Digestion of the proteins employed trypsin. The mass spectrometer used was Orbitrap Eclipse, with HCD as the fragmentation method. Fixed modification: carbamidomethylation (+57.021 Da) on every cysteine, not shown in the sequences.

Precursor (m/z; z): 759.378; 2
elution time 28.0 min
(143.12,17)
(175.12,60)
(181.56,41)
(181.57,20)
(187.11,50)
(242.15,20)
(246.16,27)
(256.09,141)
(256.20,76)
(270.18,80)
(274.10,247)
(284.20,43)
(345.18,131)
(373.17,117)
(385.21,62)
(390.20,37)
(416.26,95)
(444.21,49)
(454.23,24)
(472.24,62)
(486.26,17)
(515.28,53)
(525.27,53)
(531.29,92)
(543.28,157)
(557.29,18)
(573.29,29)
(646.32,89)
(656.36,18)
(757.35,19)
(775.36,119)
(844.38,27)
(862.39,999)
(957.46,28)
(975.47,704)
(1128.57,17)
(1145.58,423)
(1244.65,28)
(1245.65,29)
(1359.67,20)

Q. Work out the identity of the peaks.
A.
175.12  y(1)
246.16  y(2)
416.26  y(3)
531.29  y(4)
646.32  y(5)
775.36  y(6)
862.39  y(7)
975.47  y(8)
1145.58  y(9)
573.29  y(9) 2+
1244.65  y(10)
1359.67  y(11)
274.10  b(3)
373.17  b(4)
543.28  b(5)
656.36  b(6)
757.35  y(6)-H2O
844.38  y(7)-H2O
957.46  y(8)-H2O
256.09  b(3)-H2O
525.27  b(5)-H2O
345.18  a(4)
515.28  a(5)
242.15  int. K(+42.01)A
256.20  int. K(+42.01)I-CO
270.18  int. VK(+42.01)
284.20  int. K(+42.01)I
385.21  int. DVK(+42.01)
472.24  int. SDVK(+42.01)
143.12  imm(K(ac))
1245.65  y(10) M+1

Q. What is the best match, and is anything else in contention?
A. ASDVK(+42.01)ISEDDK(+42.01)AR (90%)

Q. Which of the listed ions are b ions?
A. b3, b4, b5 and b6.